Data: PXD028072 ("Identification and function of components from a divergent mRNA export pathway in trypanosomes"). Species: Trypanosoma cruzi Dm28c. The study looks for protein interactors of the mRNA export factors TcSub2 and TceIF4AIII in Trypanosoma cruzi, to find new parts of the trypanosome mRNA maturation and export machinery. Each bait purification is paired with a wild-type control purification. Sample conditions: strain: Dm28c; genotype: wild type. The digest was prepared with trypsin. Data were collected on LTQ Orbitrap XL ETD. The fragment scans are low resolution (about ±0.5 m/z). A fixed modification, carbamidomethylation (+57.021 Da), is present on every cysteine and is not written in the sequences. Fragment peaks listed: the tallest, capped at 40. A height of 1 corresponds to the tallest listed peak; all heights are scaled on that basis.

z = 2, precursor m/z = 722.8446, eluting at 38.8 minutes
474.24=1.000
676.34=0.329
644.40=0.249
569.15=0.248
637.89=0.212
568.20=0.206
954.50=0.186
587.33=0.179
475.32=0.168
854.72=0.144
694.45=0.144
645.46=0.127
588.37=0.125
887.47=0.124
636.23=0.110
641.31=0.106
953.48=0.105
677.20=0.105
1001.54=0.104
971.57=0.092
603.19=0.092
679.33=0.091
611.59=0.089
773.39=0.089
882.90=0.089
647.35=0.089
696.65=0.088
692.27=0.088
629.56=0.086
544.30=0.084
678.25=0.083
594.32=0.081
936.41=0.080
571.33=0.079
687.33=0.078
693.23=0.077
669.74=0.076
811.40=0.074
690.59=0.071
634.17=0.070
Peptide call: VASWNNEGLPSDR
Confidence: 0.99
Runners-up: none
Mods: none | Chemical formula: C61H93N19O22 | Calculated monoisotopic mass: 1443.6743 Da | Error: +0.3 ppm | Share of listed intensity explained: 48% | Bond coverage: 8 of 12 | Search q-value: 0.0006 | Species: Trypanosoma cruzi | Measured neutral mass: 1443.675 Da
Ion assignments:
474.24=1.000 (y4)
676.34=0.329 (n/a)
644.40=0.249 (y6)
569.15=0.248 (n/a)
637.89=0.212 (y11(2+))
568.20=0.206 (n/a)
954.50=0.186 (b9-17)
587.33=0.179 (y5)
475.32=0.168 (y4 13C)
854.72=0.144 (n/a)
694.45=0.144 (n/a)
645.46=0.127 (y6 13C)
588.37=0.125 (n/a)
887.47=0.124 (y8)
636.23=0.110 (n/a)
641.31=0.106 (n/a)
953.48=0.105 (b9-18)
677.20=0.105 (n/a)
1001.54=0.104 (y9)
971.57=0.092 (b9)
603.19=0.092 (n/a)
679.33=0.091 (n/a)
611.59=0.089 (n/a)
773.39=0.089 (y7)
882.90=0.089 (n/a)
647.35=0.089 (n/a)
696.65=0.088 (n/a)
692.27=0.088 (n/a)
629.56=0.086 (n/a)
544.30=0.084 (n/a)
678.25=0.083 (n/a)
594.32=0.081 (y10(2+))
936.41=0.080 (n/a)
571.33=0.079 (n/a)
687.33=0.078 (n/a)
693.23=0.077 (n/a)
669.74=0.076 (n/a)
811.40=0.074 (n/a)
690.59=0.071 (n/a)
634.17=0.070 (n/a)